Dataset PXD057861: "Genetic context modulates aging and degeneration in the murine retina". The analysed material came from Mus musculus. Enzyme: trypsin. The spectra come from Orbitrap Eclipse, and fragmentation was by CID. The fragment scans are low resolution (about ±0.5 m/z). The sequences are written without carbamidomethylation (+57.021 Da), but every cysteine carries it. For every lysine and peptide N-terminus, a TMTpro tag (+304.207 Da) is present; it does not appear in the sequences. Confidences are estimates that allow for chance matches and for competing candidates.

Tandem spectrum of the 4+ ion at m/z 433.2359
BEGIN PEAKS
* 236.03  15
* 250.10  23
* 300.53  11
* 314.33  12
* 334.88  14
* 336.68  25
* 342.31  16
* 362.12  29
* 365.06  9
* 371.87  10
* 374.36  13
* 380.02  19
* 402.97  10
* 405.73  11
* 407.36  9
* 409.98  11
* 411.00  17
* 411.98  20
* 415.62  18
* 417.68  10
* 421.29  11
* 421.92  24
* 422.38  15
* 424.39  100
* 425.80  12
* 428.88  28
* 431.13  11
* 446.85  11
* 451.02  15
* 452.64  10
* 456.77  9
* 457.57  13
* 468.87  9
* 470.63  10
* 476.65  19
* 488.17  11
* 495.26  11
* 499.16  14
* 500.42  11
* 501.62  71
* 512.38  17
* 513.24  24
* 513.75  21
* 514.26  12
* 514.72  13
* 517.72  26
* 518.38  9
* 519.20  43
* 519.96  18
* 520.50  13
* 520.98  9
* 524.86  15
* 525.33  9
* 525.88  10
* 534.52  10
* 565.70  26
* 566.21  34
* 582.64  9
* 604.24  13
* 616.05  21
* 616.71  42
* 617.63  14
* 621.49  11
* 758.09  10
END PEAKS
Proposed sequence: GHTESRPSSLAQR (0.85)
Formula: C65[13C]7H121N23[15N]2O24
Monoisotopic mass: 1728.9192 Da
Mass error: -2.7 ppm
Share of listed intensity explained: 18%
Bonds covered: 5 of 12
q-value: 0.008
Protein: 182 kDa tankyrase-1-binding protein (Tnks1bp1, P58871)
Location: 414-426
Precursor neutral mass: 1728.914 Da
Residues whose order the peaks leave open: S5-L10, A11-R13
Marked peaks:
BEGIN PEAKS
* 236.03  15 = ?
* 250.10  23 = ?
* 300.53  11 = ?
* 314.33  12 = ?
* 334.88  14 = ?
* 336.68  25 = ?
* 342.31  16 = ?
* 362.12  29 = b(1)
* 365.06  9 = ?
* 371.87  10 = ?
* 374.36  13 = y(3)
* 380.02  19 = ?
* 402.97  10 = ?
* 405.73  11 = ?
* 407.36  9 = ?
* 409.98  11 = ?
* 411.00  17 = ?
* 411.98  20 = ?
* 415.62  18 = ?
* 417.68  10 = ?
* 421.29  11 = ?
* 421.92  24 = ?
* 422.38  15 = ?
* 424.39  100 = ?
* 425.80  12 = ?
* 428.88  28 = ?
* 431.13  11 = ?
* 446.85  11 = ?
* 451.02  15 = ?
* 452.64  10 = ?
* 456.77  9 = ?
* 457.57  13 = ?
* 468.87  9 = ?
* 470.63  10 = ?
* 476.65  19 = ?
* 488.17  11 = ?
* 495.26  11 = ?
* 499.16  14 = b(2)
* 500.42  11 = ?
* 501.62  71 = y(9)²⁺
* 512.38  17 = ?
* 513.24  24 = ?
* 513.75  21 = ?
* 514.26  12 = ?
* 514.72  13 = ?
* 517.72  26 = ?
* 518.38  9 = ?
* 519.20  43 = ?
* 519.96  18 = ?
* 520.50  13 = ?
* 520.98  9 = ?
* 524.86  15 = ?
* 525.33  9 = ?
* 525.88  10 = ?
* 534.52  10 = ?
* 565.70  26 = ?
* 566.21  34 = y(10)²⁺
* 582.64  9 = ?
* 604.24  13 = ?
* 616.05  21 = ?
* 616.71  42 = y(11)²⁺
* 617.63  14 = ?
* 621.49  11 = ?
* 758.09  10 = ?
END PEAKS